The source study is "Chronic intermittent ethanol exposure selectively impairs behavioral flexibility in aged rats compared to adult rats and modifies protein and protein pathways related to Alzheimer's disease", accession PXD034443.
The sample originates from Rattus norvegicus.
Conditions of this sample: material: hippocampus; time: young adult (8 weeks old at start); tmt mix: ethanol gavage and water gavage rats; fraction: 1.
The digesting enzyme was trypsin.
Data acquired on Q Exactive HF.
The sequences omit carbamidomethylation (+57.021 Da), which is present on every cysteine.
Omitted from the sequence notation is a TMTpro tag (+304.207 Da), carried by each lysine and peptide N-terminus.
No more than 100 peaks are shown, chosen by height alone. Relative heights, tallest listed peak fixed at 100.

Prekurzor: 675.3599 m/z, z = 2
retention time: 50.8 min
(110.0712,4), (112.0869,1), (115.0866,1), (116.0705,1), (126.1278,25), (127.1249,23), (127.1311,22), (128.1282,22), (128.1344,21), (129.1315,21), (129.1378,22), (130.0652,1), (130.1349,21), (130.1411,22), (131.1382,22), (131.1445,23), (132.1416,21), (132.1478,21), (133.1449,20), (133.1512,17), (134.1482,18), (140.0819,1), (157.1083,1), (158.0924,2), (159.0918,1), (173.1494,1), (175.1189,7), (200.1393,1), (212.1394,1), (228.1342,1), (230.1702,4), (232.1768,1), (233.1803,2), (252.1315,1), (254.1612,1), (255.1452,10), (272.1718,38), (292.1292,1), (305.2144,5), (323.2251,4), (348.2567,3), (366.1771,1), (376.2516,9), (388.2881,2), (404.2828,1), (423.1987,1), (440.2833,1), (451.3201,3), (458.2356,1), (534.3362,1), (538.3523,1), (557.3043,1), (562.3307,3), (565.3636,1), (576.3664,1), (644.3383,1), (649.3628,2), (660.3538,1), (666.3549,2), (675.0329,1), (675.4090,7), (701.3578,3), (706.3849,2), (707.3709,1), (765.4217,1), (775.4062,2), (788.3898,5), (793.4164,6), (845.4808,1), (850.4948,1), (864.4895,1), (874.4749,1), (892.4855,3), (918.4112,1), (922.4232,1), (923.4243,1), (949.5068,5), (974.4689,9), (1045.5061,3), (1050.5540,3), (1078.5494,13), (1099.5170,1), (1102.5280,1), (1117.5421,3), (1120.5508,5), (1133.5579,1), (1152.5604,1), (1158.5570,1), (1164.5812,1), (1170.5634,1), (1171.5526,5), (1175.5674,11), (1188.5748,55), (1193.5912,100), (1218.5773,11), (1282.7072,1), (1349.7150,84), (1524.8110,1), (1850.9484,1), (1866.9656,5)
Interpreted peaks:
ion	m/z
y1 +R	175.12
y2 +P	272.17
y4 +GE	458.24
y5 +V	557.30
y6 +S	644.34
y7 +G	701.36
y8 +S	788.39
y9 +W	974.47
b1 +A	376.25
b2 +W	562.33
b3 +S	649.36
b4 +G	706.38
b5 +S	793.42
b6 +V	892.49
b7 +G	949.51
b8 +E	1078.55
y1-H2O	157.11
y1-NH3	158.09
y2-H2O	254.16
y2-NH3	255.15
b5-H2O	775.41
b6-H2O	874.47
a1	348.26
a2	534.34
a5	765.42
a6	864.49
a8	1050.55
precursor-H2O^2	666.35
precursor	1349.72
imm R-NH3	112.09
imm W	159.09
tag ion	305.21
tag reporter	126.13
tag reporter	127.12
tag reporter	127.13
tag reporter	128.13
tag reporter	128.13
tag reporter	129.13
tag reporter	129.14
tag reporter	130.13
tag reporter	130.14
tag reporter	131.14
tag reporter	131.14
tag reporter	132.14
tag reporter	132.15
tag reporter	133.14
tag reporter	133.15
tag reporter	134.15
Top hit: AWSGSVGEPR
Estimated confidence: 99%
Monoisotopic mass: 1348.7060 Da
Cleavages seen: 9 of 9
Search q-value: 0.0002
Source protein: Probable N-acetyltransferase 14 (Nat14, A6KNQ5)
Residues: 153-162
Observed mass: 1348.705 Da
Stretches of unproven order: none